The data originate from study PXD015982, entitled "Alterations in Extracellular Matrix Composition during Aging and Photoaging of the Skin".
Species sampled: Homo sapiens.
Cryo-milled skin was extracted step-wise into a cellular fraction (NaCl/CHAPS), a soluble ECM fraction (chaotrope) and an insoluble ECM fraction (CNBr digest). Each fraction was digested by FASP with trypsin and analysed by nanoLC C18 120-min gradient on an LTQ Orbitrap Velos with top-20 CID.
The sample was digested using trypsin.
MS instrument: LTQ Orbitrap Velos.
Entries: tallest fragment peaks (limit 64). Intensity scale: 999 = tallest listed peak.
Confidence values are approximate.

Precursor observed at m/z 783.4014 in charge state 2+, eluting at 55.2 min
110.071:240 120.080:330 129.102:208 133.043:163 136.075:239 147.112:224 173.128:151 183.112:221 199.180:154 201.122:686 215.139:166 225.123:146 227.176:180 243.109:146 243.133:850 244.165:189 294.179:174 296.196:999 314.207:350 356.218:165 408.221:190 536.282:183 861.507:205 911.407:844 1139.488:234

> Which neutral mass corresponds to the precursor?
Take the m/z, subtract 1.00728, multiply what remains by 2, and you get 1564.788 Da.

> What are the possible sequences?
LSLLEVGC[Carbamidomethyl]GTGANFK (prob. 0.99)

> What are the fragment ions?
imm F at 120.080, y1-H2O+ at 129.102, imm C(cam) at 133.043, y1+ at 147.112, a2+ at 173.128, b2-H2O+ at 183.112, internal LL-CO at 199.180, b2+ at 201.122, internal LE-CO at 215.139, internal LE-H2O at 225.123, internal LL at 227.176, internal GAN at 243.109, internal LE at 243.133, y2+ at 294.179, b3-H2O+ at 296.196, b3+ at 314.207, internal LLE at 356.218, y3+ at 408.221, y5+ at 536.282, y9+ at 911.407